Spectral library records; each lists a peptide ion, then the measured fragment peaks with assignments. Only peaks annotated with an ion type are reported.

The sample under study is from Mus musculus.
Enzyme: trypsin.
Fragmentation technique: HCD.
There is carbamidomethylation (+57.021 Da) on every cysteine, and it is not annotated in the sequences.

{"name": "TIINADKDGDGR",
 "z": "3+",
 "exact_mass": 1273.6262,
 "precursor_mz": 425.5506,
 "peak_mz": [158.093, 175.119, 186.088, 187.144, 200.140, 215.139, 228.135, 232.141, 244.130, 299.172, 301.114, 324.160, 381.673, 404.189, 417.192, 465.699, 474.213, 519.217, 530.755, 647.312, 762.339, 833.376, 947.419],
 "abundance": [5, 8, 4, 100, 2, 15, 11, 33, 2, 3, 4, 3, 3, 12, 9, 6, 23, 14, 29, 13, 13, 13, 8],
 "ann": ["y1-NH3", "y1", "internal-NA", "a2", "internal-IN-CO", "b2", "internal-IN", "y2", "internal-DK", "internal-INA", "internal-NAD", "y6^2", "y7^2", "y4", "y8^2", "y9-NH3^2", "y9^2", "y5", "y10^2", "y6", "y7", "y8", "y9"]}
Estimated confidence: 99%

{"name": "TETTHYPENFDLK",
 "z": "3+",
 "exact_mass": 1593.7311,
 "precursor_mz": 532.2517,
 "peak_mz": [102.056, 110.072, 120.081, 129.103, 130.087, 136.076, 147.113, 203.103, 231.098, 260.197, 273.135, 301.129, 322.151, 340.162, 431.719, 503.226, 581.781, 603.242, 636.336, 682.828, 862.432, 1025.495],
 "abundance": [11, 54, 27, 34, 19, 52, 37, 98, 38, 45, 11, 16, 12, 32, 13, 15, 23, 23, 15, 11, 100, 34],
 "ann": ["immonium E", "immonium H", "immonium F", "y1-H2O", "y1-NH3", "immonium Y", "y1", "a2", "b2", "y2", "internal-HY-CO", "internal-HY", "internal-TTH-H2O", "internal-TTH", "y7^2", "internal-TTHY", "y9^2", "internal-PENFD", "y5", "y11^2", "y7", "y8"]}
Estimated confidence: 99%